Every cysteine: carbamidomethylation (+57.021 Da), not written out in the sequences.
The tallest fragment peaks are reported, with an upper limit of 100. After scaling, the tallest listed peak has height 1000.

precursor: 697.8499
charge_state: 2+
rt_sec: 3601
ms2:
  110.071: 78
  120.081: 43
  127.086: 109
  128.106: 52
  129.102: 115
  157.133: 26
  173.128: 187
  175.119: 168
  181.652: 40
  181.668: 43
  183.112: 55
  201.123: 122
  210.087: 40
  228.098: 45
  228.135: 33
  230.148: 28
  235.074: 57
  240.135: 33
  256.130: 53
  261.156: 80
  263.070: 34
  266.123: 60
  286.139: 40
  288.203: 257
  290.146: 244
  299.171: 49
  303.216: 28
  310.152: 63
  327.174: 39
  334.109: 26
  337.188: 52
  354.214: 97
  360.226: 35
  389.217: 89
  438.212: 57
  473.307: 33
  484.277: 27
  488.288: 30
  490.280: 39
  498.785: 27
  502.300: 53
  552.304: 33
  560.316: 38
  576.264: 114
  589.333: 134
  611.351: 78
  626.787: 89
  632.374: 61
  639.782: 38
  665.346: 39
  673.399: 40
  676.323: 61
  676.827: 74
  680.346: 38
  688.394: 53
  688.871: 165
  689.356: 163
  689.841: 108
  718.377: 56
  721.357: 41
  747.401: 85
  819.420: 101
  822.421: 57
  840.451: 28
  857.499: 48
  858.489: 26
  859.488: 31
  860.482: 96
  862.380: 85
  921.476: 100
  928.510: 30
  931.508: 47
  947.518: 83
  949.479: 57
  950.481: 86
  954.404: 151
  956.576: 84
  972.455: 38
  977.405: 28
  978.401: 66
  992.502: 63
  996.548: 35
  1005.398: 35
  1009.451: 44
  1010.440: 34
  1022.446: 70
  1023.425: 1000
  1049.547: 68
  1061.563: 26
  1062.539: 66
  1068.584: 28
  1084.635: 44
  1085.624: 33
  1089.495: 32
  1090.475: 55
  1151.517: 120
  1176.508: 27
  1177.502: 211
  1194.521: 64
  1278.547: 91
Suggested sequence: QGFDSIDKTDLR
Confidence: 90%
Molecular formula: C59H95N17O22
Share of listed intensity explained: 12%
Bonds covered: 7 of 11
Protein: Sulfite reductase [ferredoxin] (sir, P9WJ03)
Protein positions: 49-60
Measured neutral mass: 1393.685 Da
Residues the ladder does not order: Q1-F3, K8-D10
Peak annotations:
* 120.081 = Imm-F
* 175.119 = y1
* 288.203 = y2
* 632.374 = y5
* 747.401 = y6
* 860.482 = y7
* 947.518 = y8
* 1062.539 = y9
* 1089.495 = b10-H2O
* 1090.475 = b10-NH3
Apparently also in the isolation window: ATHQVDAVVLVGGK, charge 2, m/z 697.40; its peaks: y3 261.156, b3 310.152, y4 360.226, b4 438.212, y5 473.307, b9 921.476, y10 956.576, y11 1084.635

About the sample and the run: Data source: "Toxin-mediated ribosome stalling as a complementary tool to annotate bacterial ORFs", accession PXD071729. The biological source of the sample is Mycobacterium tuberculosis H37Rv. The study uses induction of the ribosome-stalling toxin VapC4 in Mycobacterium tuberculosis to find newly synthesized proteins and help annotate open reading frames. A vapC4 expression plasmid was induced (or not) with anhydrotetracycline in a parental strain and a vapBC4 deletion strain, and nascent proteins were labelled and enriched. The protein sample was treated with trypsin for digestion. The mass spectrometer was Orbitrap Eclipse.